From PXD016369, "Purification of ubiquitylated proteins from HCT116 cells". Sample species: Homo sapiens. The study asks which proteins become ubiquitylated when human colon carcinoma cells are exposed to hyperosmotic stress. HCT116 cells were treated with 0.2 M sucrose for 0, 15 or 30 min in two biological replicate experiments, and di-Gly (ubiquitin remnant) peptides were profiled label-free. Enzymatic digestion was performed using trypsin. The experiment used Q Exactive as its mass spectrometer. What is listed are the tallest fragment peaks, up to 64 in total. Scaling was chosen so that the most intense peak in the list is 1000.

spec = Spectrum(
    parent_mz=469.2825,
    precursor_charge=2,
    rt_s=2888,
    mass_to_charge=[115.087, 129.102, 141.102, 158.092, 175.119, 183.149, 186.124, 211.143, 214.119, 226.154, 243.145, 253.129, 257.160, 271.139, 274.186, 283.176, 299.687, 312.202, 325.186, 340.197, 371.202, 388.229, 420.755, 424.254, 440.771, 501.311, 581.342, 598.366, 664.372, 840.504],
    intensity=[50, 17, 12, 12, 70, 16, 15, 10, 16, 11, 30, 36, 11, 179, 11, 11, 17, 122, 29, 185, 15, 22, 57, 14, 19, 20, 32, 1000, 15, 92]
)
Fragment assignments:
y1 +R 175.119
y2 +V 274.186
y3 +N 388.229
y4 +I 501.311
y5 +P 598.366
y5 2+ 299.687
y6 +K(gg) 840.504
y6 2+ 420.755
b2 +PK(gg) 340.197
b5 +PIN 664.372
y1-NH3 158.092
y2-NH3 257.160
y3-NH3 371.202
y5-NH3 581.342
a2 312.202
int PI-CO 183.149
int NV-CO 186.124
int PI 211.143
int NV 214.119
int PIN 325.186
int PINV 424.254
Best candidate: PK(gg)PINVR
Estimated confidence: very strong, 99%
Molecular formula: C41H72N14O11; Theoretical neutral mass: 936.5505 Da; Cleavages seen: 6 of 6; Neutral mass: 936.550 Da; Stretches of unproven order: none